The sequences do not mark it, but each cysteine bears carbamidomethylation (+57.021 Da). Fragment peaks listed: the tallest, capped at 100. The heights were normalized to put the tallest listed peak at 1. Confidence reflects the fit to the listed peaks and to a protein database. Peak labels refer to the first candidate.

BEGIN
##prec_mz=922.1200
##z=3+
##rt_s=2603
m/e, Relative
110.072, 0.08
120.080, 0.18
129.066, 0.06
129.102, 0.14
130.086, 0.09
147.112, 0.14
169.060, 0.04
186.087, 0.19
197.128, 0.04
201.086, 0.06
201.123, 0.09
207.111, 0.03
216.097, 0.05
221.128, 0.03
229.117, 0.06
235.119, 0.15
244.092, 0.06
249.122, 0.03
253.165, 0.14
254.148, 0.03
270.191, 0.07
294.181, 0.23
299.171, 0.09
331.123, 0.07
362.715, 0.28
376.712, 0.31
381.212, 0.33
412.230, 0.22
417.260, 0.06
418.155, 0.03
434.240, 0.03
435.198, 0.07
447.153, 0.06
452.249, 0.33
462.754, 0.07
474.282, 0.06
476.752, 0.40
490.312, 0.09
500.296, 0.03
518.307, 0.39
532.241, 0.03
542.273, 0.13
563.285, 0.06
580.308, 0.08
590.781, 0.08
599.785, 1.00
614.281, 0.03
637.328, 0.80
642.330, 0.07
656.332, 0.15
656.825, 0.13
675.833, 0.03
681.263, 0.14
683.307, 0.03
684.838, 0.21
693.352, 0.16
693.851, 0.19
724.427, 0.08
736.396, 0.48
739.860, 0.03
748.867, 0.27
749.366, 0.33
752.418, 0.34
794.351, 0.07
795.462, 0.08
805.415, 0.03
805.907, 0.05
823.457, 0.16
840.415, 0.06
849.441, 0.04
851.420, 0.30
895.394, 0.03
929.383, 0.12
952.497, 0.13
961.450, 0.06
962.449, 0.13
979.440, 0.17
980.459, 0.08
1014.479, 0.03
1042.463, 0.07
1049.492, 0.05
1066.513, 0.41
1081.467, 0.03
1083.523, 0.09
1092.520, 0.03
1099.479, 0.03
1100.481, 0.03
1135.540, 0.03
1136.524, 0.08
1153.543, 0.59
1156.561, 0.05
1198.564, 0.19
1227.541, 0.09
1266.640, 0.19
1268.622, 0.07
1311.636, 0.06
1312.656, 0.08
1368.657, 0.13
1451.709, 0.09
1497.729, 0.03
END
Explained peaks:
637.328	y6
1153.543	y11
736.396	y7
1066.513	y10
381.212	y3
452.249	y4
851.420	y8
294.181	y2
120.080	b2-NH3++
129.102	y1-H2O
147.112	y1
962.449	y9-NH3
299.171	int(LGQ)
130.086	y1-NH3
1451.709	y14
1136.524	y11-NH3
580.308	y5
110.072	imm. H
435.198	int(PHAE)
331.123	int(SQD)
563.285	y5-NH3
840.415	y16++
1049.492	y10-NH3
418.155	int(SSQD)
434.240	y4-H2O
1135.540	y11-H2O
Suggested sequence: VRFTPHAEM[Oxidation]DLGQLSSQDVGQASFK (confidence 90%)
Elemental formula: C119H186N34O40S; Intensity explained: 36%; Bonds covered: 12 of 24; From protein: tRNA (adenine(37)-N6)-methyltransferase (TRMO, Q9BU70)

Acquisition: The sample comes from Homo sapiens. Fragmentation by HCD.